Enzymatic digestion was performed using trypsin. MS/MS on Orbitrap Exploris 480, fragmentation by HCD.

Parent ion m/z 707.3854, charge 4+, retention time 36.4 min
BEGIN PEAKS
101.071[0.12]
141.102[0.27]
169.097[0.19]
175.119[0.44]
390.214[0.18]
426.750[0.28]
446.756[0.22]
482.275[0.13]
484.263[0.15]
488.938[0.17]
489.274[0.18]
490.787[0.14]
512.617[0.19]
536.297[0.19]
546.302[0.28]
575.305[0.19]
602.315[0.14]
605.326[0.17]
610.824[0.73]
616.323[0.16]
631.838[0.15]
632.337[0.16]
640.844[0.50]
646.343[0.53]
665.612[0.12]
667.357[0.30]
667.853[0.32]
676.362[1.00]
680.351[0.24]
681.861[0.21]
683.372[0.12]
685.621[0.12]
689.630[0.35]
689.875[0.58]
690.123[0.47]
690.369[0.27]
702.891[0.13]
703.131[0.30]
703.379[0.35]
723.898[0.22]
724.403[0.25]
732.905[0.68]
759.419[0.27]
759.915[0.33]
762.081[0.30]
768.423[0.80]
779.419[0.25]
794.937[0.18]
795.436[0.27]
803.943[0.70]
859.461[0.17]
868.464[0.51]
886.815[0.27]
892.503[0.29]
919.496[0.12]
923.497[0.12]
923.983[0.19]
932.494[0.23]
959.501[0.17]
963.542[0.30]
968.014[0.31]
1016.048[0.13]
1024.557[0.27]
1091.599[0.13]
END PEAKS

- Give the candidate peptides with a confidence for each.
  APFNLHVLAQEAALAALEDREHVRR
Match confidence: 99%

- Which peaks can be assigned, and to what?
  101.071 [immonium Q]; 141.102 [a2]; 169.097 [b2]; 175.119 [y1]; 390.214 [b7++]; 426.750 [y6++]; 446.756 [b8++]; 482.275 [b9++]; 484.263 [y7++]; 488.938 [y12+++]; 489.274 [y12+++ isotope]; 512.617 [y13+++]; 536.297 [y14+++]; 546.302 [b10++]; 602.315 [b11-NH3++]; 605.326 [y9++]; 610.824 [b11++]; 631.838 [y10-H2O++]; 632.337 [y10-NH3++]; 640.844 [y10++]; 646.343 [b12++]; 667.357 [y11-H2O++]; 667.853 [y11-NH3++]; 676.362 [y11++]; 680.351 [b6]; 681.861 [b13++]; 683.372 [y18+++]; 703.131 [precursor-NH3++++]; 703.379 [precursor-NH3++++ isotope]; 723.898 [y12-H2O++]; 724.403 [y12-H2O++ isotope]; 732.905 [y12++]; 759.419 [y13-H2O++]; 759.915 [y13-NH3++]; 762.081 [y20+++]; 768.423 [y13++]; 779.419 [b7]; 794.937 [y14-H2O++]; 795.436 [y14-NH3++]; 803.943 [y14++]; 859.461 [y15-H2O++]; 868.464 [y15++]; 886.815 [y23+++]; 892.503 [b8]; 923.983 [y16-NH3++]; 932.494 [y16++]; 959.501 [y17-NH3++]; 963.542 [b9]; 968.014 [y17++]; 1016.048 [y18-NH3++]; 1024.557 [y18++]; 1091.599 [b10]